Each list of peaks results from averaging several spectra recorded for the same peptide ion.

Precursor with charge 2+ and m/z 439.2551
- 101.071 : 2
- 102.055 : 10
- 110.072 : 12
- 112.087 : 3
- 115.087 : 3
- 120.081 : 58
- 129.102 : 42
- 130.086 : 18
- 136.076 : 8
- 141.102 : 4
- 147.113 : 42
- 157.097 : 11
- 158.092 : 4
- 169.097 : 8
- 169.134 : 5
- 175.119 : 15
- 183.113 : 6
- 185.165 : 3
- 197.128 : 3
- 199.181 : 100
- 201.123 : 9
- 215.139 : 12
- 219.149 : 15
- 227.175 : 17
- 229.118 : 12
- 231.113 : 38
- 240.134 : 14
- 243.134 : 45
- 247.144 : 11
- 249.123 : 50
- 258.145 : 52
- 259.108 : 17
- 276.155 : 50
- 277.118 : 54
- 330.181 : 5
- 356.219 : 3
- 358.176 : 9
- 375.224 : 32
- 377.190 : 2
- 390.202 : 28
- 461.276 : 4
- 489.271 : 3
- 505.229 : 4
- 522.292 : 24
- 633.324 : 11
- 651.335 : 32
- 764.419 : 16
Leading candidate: IIEFVEK [0.99]
Mods: none
Theoretical neutral mass: 876.4957 Da
Matched intensity: 83%
Protein match: Glucose-1-phosphate adenylyltransferase (glgC, P0A6V1)
Location: 189-195
Assigned peaks: 102.055 is imm E, 120.081 is imm F, 129.102 is y1-H2O, 130.086 is y1-NH3, 147.113 is y1, 199.181 is a2, 201.123 is internal VE-CO, 215.139 is internal IE-CO, 219.149 is internal FV-CO, 227.175 is b2, 229.118 is internal VE, 243.134 is internal IE, 247.144 is internal FV, 249.123 is internal EF-CO, 258.145 is y2-H2O, 259.108 is internal EF-H2O, 276.155 is y2, 277.118 is internal EF, 356.219 is b3, 375.224 is y3, 390.202 is internal IEF, 489.271 is internal IEFV, 505.229 is internal EFVE, 522.292 is y4, 633.324 is y5-H2O, 651.335 is y5, 764.419 is y6

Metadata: Sample: Escherichia coli. Precursors were fragmented using HCD.